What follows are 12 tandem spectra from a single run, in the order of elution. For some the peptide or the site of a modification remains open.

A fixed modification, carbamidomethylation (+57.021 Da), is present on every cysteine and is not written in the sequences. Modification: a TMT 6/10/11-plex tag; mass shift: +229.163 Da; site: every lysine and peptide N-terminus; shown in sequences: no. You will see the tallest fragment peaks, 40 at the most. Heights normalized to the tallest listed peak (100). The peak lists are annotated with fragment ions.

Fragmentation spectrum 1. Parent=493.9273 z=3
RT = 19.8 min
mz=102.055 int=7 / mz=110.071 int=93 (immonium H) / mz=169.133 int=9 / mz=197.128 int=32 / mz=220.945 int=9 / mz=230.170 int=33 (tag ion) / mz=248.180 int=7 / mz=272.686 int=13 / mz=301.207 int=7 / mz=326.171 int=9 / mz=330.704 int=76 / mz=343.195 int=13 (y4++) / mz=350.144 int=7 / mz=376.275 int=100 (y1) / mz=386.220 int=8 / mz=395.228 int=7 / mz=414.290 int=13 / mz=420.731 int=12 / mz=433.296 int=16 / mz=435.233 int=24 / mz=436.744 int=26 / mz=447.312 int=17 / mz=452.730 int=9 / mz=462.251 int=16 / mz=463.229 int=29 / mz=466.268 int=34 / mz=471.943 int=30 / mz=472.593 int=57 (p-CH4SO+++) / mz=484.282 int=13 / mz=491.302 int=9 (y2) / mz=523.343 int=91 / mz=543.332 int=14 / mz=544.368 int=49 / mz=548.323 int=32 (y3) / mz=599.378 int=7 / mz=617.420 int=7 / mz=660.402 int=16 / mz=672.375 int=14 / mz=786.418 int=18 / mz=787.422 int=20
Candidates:
1. IW(diox)M(ox)SHGDK (fairly high)
Molecular formula: C59[13C]8H104N14[15N]2O19S; Mass error: +0.5 ppm; Cleavages seen: 4 of 7; Protein: GMP synthase [glutamine-hydrolyzing] (guaA, A0A6M4X9F0); Species: Oceanidesulfovibrio marinus

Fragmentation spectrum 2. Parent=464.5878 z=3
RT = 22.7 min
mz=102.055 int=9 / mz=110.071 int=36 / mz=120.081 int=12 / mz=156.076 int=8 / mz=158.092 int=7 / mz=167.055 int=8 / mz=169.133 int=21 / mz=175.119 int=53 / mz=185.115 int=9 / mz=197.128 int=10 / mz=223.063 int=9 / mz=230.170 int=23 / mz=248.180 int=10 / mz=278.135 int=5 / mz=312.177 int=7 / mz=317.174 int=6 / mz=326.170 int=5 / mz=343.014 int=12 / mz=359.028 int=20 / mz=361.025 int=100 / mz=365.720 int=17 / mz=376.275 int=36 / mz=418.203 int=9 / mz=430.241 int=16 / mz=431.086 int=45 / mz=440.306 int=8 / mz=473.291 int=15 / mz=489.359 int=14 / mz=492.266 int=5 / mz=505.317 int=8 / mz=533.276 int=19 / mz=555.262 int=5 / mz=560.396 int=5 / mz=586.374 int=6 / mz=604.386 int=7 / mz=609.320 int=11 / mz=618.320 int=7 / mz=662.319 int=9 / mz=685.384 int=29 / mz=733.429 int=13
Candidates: no peptide assigned

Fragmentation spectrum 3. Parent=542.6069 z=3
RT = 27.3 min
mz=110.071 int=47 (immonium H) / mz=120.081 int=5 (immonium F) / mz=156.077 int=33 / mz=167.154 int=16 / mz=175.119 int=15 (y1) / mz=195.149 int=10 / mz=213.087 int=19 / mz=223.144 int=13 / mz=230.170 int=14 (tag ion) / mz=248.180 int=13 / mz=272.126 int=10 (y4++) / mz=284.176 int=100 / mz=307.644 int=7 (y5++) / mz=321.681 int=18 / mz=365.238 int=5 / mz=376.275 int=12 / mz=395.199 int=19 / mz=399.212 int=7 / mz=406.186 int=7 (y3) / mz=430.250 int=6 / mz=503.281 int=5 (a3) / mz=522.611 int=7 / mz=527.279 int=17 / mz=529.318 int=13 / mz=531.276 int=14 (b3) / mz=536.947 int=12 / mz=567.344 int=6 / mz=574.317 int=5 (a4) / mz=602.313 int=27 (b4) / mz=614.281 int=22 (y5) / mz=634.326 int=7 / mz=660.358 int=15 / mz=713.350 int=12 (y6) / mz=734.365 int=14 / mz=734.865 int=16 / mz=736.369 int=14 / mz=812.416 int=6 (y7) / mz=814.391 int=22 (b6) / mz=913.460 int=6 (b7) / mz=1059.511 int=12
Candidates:
1. D(-h2o)GFAPDVVAHCAR (fairly high)
Molecular formula: C68[13C]4H109N20[15N]O20S; Mass error: +0.4 ppm; Cleavages seen: 8 of 12; Protein: 2-amino-3,7-dideoxy-D-threo-hept-6-ulosonate synthase (DQK91_05050, A0A6P1ZKA1); Species: Oceanidesulfovibrio marinus

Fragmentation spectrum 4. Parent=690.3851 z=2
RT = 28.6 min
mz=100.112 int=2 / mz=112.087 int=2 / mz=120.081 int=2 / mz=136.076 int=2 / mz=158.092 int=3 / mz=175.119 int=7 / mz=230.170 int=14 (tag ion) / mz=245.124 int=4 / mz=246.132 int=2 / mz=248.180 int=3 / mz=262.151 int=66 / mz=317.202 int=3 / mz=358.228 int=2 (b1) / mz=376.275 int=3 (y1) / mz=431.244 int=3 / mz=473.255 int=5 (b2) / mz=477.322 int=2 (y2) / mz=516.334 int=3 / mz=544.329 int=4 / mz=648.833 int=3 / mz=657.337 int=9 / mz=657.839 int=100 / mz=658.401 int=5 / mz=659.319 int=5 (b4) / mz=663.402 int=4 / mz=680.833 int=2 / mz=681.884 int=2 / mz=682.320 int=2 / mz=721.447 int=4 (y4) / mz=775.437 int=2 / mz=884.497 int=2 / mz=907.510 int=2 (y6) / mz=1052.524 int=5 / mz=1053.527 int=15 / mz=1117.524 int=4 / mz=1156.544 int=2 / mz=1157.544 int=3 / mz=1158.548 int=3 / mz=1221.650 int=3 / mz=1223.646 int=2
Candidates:
1. QN(deam)ADMLTK (medium)

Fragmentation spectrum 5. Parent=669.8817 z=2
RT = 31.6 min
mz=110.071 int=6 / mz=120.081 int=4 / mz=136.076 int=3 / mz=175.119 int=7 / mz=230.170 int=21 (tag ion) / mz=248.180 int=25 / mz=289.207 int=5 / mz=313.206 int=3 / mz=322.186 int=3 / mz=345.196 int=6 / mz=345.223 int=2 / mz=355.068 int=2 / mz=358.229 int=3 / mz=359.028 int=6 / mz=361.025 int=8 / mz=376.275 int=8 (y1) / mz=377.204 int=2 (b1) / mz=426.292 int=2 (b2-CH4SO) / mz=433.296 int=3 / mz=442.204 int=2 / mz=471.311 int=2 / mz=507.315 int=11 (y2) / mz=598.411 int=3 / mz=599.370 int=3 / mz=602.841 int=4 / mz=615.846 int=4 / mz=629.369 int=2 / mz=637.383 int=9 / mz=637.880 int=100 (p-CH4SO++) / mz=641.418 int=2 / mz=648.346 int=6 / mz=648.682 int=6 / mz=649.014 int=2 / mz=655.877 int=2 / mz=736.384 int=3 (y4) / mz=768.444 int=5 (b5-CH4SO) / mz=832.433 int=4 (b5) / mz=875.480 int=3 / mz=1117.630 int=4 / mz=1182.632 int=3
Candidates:
1. M(ox)LINDMK (medium)

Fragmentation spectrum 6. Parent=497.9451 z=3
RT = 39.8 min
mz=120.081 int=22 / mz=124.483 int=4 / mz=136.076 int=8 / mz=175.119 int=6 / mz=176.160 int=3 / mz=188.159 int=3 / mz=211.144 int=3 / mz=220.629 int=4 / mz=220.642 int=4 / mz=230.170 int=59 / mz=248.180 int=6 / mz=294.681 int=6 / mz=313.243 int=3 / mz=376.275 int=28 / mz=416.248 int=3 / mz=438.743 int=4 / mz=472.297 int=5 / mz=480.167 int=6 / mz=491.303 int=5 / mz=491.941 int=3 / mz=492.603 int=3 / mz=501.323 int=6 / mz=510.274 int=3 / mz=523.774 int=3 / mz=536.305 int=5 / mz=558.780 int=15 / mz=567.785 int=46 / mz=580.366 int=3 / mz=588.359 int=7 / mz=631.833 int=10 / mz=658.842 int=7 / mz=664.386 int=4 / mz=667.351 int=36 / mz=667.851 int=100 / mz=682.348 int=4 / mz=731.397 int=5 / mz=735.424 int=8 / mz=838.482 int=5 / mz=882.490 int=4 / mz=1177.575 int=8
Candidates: unassigned

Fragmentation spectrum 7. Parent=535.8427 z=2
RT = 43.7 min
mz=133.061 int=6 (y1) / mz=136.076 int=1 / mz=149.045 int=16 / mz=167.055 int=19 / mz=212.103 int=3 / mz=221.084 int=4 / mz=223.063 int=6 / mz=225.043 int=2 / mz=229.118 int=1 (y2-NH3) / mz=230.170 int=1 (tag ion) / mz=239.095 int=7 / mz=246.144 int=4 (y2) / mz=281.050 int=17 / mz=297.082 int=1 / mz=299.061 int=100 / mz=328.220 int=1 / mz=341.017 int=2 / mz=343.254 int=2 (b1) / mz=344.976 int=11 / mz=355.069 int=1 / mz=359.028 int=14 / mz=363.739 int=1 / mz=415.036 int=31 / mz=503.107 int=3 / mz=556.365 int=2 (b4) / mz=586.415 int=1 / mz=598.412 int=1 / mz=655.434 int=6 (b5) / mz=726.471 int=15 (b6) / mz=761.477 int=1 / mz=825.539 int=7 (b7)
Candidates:
1. IVGGVAVIN (fairly high)
Molecular formula: C46[13C]4H88N11[15N]O13; Mass error: +0.9 ppm; Cleavages seen: 6 of 8; Protein: Chaperonin GroEL (groL, A0A6P1ZMB9); Species: Oceanidesulfovibrio marinus

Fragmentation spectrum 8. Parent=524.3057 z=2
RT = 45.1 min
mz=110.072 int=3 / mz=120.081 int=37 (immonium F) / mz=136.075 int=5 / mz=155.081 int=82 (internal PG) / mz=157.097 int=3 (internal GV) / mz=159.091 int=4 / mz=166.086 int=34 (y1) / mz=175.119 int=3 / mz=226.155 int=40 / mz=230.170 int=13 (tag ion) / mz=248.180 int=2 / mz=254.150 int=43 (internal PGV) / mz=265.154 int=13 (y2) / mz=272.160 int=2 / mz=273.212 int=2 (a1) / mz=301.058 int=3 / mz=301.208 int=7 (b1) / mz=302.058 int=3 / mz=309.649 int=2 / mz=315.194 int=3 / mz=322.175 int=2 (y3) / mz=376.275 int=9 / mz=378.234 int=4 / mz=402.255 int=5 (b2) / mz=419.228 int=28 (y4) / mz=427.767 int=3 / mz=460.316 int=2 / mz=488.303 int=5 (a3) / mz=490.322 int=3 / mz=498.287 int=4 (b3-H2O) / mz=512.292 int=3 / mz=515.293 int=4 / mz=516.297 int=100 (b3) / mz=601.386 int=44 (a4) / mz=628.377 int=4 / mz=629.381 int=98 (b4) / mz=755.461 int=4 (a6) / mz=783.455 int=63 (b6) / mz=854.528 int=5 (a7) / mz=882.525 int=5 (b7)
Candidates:
1. ATNIPGVF (high)
Molecular formula: C46[13C]4H79N10[15N]O13; Mass error: +0.5 ppm; Cleavages seen: 7 of 7; Protein: NAD(P)/FAD-dependent oxidoreductase (DQK91_07095, A0A6P1ZLX6); Species: Oceanidesulfovibrio marinus

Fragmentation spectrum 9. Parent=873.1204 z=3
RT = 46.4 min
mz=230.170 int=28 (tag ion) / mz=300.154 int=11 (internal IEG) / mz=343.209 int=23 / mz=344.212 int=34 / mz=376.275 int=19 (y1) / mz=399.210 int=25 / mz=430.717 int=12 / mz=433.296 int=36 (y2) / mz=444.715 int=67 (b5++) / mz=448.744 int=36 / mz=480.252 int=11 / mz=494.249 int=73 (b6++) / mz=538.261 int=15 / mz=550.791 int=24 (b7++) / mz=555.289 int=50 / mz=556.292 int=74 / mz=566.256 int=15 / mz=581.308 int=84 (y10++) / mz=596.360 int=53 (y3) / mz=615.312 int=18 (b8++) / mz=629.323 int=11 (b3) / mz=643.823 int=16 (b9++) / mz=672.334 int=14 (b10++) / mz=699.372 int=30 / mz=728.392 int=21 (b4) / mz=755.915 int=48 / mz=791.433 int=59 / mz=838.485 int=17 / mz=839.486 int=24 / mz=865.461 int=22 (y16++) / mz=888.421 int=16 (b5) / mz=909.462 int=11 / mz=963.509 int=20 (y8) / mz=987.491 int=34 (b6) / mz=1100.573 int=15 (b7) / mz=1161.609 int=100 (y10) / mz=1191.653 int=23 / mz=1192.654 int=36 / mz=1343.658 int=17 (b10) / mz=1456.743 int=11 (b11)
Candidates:
1. HDFVCVIEGGLPTGD(-h2o)GGVYGK (medium)

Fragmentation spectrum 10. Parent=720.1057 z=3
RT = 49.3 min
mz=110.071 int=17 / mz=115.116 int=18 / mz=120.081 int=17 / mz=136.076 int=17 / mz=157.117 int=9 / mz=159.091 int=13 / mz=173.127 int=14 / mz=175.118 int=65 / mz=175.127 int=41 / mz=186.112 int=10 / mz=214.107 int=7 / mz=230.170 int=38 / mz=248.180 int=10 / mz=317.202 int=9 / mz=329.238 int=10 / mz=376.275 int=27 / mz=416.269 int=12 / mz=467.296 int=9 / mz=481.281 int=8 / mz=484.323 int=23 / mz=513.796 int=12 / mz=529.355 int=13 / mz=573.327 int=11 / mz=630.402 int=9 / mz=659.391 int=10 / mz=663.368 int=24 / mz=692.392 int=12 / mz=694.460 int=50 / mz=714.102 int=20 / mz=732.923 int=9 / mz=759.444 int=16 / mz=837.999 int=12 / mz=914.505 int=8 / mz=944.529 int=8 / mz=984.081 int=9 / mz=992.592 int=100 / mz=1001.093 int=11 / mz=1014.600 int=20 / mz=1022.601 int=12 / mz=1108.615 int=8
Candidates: no confident match

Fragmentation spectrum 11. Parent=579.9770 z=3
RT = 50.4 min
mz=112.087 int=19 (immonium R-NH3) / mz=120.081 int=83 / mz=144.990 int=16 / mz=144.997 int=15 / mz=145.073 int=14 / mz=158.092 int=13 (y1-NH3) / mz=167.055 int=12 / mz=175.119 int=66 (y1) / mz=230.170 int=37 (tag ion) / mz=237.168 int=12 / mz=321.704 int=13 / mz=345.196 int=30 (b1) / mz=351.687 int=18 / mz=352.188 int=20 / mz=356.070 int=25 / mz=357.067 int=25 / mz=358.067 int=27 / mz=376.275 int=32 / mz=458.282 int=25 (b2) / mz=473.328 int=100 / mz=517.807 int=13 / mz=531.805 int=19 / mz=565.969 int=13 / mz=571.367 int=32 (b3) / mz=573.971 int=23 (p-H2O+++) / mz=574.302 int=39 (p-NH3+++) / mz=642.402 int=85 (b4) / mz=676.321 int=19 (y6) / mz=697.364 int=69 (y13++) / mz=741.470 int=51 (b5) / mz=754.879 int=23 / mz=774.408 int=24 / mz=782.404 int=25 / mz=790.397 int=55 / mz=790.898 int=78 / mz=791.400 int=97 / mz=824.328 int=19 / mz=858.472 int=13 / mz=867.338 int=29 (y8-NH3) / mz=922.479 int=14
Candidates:
1. DLIAVLGENMQAGR with a sodium ion in place of a proton (+21.982 Da) (unlocalised) (fairly high)
Protein: Elongation factor Ts (tsf, A0A6P1ZKE4); Species: Oceanidesulfovibrio marinus

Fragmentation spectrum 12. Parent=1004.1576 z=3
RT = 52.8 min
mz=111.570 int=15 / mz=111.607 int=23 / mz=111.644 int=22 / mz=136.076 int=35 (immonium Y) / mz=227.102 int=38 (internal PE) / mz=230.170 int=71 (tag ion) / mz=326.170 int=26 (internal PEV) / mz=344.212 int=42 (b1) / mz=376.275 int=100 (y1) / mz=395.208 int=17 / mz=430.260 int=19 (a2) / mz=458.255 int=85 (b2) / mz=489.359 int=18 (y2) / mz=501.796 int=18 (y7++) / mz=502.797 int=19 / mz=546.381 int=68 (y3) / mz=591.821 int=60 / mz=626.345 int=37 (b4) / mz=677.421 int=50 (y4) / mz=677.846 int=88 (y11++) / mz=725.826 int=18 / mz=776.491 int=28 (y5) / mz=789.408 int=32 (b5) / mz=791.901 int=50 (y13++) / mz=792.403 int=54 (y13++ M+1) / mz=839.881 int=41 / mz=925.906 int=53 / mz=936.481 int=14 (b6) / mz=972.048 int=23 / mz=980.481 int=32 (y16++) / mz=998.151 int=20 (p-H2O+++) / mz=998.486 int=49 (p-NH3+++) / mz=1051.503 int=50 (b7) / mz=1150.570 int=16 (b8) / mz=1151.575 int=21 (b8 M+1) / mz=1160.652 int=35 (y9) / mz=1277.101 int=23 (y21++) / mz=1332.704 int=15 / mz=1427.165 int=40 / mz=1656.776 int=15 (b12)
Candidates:
1. NNPAYFDVYDIDGDGTPEVMGIK + a sodium ion in place of a proton (+21.982 Da) (site open) (fairly high)

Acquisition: The sample was prepared from Oceanidesulfovibrio marinus. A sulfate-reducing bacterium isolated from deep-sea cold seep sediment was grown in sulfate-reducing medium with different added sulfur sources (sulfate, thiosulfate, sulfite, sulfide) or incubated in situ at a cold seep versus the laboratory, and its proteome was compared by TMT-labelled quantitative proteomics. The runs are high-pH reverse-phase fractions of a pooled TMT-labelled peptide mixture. Conditions of this sample: run type: fraction series; strain: CS1; material: cells. The digesting enzyme was trypsin. Spectra from Q Exactive Plus, fragmentation method HCD.